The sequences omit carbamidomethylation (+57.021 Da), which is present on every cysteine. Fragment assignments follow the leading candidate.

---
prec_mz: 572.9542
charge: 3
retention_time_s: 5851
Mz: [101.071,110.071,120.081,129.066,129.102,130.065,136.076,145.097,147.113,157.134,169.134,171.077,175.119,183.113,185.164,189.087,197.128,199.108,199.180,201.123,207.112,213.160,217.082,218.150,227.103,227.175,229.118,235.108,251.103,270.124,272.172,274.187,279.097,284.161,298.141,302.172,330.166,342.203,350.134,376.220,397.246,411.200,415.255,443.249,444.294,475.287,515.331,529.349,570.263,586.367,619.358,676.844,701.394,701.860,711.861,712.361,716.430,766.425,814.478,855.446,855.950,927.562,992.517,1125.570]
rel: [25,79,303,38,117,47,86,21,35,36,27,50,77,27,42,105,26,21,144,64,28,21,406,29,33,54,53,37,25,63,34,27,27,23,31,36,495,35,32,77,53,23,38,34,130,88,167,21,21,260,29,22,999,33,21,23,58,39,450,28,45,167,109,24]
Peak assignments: y1 +R (175.119) | y2 +P (272.172) | y5 +SFL (619.358) | y6 +F (766.425) | y8 +PE (992.517) | y12 2+ (701.860) | b5-H2O (570.263) | a1 (101.071) | immonium H (110.071) | immonium F (120.081)
Ranked matches:
#1 QWSSVHPEFSFLPR [90%]
Modifications: none
Monoisotopic mass: 1715.8420 Da
Mass error: -0.7 ppm
Explained intensity: 13%
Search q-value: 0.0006
Precursor neutral mass: 1715.841 Da
Residues whose order the peaks leave open: Q1-W2, S3-H6, P7-E8, S10-L12
Probably mixed in: TDLIDAAGLVR [z=2] - b2 (217.082) | y2 (274.187) | b3 (330.166) | b4 (443.249) | y4 (444.294) | y5 (515.331) | y6 (586.367) | y7 (701.394) | y8 (814.478) | y9 (927.562)

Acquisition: Proteins were cut into peptides with trypsin. Measured on Orbitrap Exploris 480 (HCD).